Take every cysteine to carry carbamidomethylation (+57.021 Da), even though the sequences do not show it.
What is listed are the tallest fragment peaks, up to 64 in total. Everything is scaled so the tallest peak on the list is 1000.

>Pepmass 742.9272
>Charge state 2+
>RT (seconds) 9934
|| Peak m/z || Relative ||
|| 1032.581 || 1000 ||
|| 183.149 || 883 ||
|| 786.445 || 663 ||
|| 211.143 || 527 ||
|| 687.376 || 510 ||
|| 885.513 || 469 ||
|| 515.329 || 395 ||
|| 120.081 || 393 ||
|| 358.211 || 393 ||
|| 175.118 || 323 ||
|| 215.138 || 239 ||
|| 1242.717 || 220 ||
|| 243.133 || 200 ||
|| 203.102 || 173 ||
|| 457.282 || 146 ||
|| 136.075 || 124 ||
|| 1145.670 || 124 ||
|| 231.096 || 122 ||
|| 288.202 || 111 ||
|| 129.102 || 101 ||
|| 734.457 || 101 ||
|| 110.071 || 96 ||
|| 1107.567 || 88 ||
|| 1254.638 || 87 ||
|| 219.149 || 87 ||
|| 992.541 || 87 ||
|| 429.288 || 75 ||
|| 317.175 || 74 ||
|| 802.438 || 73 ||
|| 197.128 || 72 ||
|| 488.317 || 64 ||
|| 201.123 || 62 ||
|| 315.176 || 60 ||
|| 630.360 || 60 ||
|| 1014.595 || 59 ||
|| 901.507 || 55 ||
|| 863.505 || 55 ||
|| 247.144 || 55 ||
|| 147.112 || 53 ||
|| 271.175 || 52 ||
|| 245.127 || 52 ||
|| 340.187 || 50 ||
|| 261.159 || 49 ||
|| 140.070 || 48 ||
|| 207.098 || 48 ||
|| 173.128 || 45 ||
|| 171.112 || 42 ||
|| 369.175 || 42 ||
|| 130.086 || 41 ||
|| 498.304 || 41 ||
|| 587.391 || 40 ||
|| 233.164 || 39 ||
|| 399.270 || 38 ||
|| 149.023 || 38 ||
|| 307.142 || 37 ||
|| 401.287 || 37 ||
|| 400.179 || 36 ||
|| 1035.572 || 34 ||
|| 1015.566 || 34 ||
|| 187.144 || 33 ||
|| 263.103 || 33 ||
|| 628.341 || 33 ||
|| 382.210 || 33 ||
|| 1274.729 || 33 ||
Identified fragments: 175.118 -> y1, 288.202 -> y2, 401.287 -> y3, 515.329 -> y4, 630.360 -> y5, 687.376 -> y6, 786.445 -> y7, 885.513 -> y8, 1032.581 -> y9, 1145.670 -> y10, 1242.717 -> y11, 243.133 -> b2, 340.187 -> b3, 271.175 -> y2-NH3, 498.304 -> y4-NH3, 215.138 -> a2, 183.149 -> int PI-CO, 211.143 -> int PI, 219.149 -> int FV-CO, 233.164 -> int IF-CO, 247.144 -> int FV, 261.159 -> int IF, 358.211 -> int PIF, 400.179 -> int GDNL, 457.282 -> int PIFV, 120.081 -> imm. F
Plausible peptides: {"LEPIFVVGDNLLR": "confident"}
Mods: none; Calculated monoisotopic mass: 1483.8399 Da; Precursor mass error: -0.0 ppm; Intensity explained: 75%; Cleavages seen: 11 of 12; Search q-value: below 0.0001; Source protein: Fatty acid desaturase, putative (A0A3Q0KLZ3); Precursor neutral mass: 1483.840 Da; Residues whose order the peaks leave open: L1-E2

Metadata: The sample was prepared from Schistosoma mansoni. Sample conditions: material: male head; time: adult, 45 days after mouse infection; sex: male. Protein cleavage by trypsin.